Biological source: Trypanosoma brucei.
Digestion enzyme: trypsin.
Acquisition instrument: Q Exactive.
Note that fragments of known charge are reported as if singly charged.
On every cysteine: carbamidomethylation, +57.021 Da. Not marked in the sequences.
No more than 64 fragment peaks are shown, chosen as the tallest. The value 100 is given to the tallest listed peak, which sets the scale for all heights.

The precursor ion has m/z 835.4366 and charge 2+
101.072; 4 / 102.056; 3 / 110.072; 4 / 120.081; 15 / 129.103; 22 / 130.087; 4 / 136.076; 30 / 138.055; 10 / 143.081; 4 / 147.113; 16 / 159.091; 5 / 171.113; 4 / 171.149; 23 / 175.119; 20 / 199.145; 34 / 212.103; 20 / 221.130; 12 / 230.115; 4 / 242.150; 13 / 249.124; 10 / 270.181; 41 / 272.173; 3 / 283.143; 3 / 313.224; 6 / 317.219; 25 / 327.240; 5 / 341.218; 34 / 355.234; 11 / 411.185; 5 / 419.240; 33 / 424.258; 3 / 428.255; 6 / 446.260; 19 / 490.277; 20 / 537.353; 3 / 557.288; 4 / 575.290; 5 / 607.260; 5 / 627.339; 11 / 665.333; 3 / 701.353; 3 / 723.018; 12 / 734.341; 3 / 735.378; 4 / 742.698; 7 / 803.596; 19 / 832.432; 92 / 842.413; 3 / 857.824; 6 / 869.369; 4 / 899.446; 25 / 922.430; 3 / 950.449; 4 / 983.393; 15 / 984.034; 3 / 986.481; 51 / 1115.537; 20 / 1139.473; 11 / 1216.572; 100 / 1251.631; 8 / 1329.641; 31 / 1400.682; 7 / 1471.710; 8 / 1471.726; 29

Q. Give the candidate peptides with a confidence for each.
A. VVAALTESGSQHAPFR
Probability: 99%

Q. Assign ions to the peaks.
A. 175.119: y1, 419.240: y3, 490.277: y4, 627.339: y5, 899.446: y8, 986.481: y9, 1115.537: y10, 1216.572: y11, 1329.641: y12, 665.333: y12²⁺, 1400.682: y13, 1471.726: y14, 199.145: b2, 270.181: b3, 341.218: b4, 1251.631: b13, 171.149: a2, 313.224: a4, 143.081: internal AA, 171.113: internal VA, 242.150: internal VAA, 355.234: internal VAAL, 101.072: Q immonium, 102.056: E immonium, 110.072: H immonium, 120.081: F immonium

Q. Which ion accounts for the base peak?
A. m/z 1216.572 corresponds to y11, i.e. the last 11 residues (TESGSQHAPFR), charge 1+.

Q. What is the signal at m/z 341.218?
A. At m/z 341.218: b4, corresponding to the first 4 residues (VVAA), charge 1+.